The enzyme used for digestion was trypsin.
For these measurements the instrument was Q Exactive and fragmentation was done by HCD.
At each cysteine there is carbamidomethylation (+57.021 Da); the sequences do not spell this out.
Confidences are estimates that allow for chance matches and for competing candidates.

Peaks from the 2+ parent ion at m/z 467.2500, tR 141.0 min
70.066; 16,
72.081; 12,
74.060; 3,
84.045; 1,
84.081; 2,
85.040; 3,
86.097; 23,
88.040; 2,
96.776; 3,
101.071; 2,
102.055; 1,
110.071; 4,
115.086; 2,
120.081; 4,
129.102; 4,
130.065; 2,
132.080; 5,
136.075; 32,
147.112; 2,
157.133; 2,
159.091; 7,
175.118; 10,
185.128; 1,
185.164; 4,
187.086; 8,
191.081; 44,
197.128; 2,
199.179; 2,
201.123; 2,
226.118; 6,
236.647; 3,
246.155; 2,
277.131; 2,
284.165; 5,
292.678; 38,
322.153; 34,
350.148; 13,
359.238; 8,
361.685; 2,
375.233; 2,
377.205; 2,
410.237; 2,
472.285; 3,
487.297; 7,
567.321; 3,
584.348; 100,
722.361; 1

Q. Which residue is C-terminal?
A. Arginine (R).

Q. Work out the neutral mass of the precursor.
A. It comes to 932.485 Da, via (m/z − 1.00728) × 2.

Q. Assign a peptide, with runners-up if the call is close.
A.
1. YWPQIAR 0.99

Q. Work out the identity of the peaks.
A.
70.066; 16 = imm(P),
72.081; 12 = unknown,
74.060; 3 = unknown,
84.045; 1 = imm(Q-NH3),
84.081; 2 = unknown,
85.040; 3 = unknown,
86.097; 23 = imm(L/I),
88.040; 2 = unknown,
96.776; 3 = unknown,
101.071; 2 = imm(Q),
102.055; 1 = unknown,
110.071; 4 = unknown,
115.086; 2 = unknown,
120.081; 4 = unknown,
129.102; 4 = unknown,
130.065; 2 = unknown,
132.080; 5 = unknown,
136.075; 32 = imm(Y),
147.112; 2 = unknown,
157.133; 2 = IA-CO internal,
159.091; 7 = imm(W),
175.118; 10 = y1,
185.128; 1 = IA internal,
185.164; 4 = unknown,
187.086; 8 = unknown,
191.081; 44 = unknown,
197.128; 2 = unknown,
199.179; 2 = unknown,
201.123; 2 = unknown,
226.118; 6 = PQ internal,
236.647; 3 = unknown,
246.155; 2 = y2,
277.131; 2 = unknown,
284.165; 5 = y5-NH3²⁺,
292.678; 38 = y5²⁺,
322.153; 34 = a2,
350.148; 13 = b2,
359.238; 8 = y3,
361.685; 2 = unknown,
375.233; 2 = unknown,
377.205; 2 = y6-NH3²⁺,
410.237; 2 = PQIA internal,
472.285; 3 = unknown,
487.297; 7 = y4,
567.321; 3 = y5-NH3,
584.348; 100 = y5,
722.361; 1 = unknown

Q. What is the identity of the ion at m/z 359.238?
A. The m/z 359.238 peak is y3, meaning the last 3 residues (IAR), charge 1+.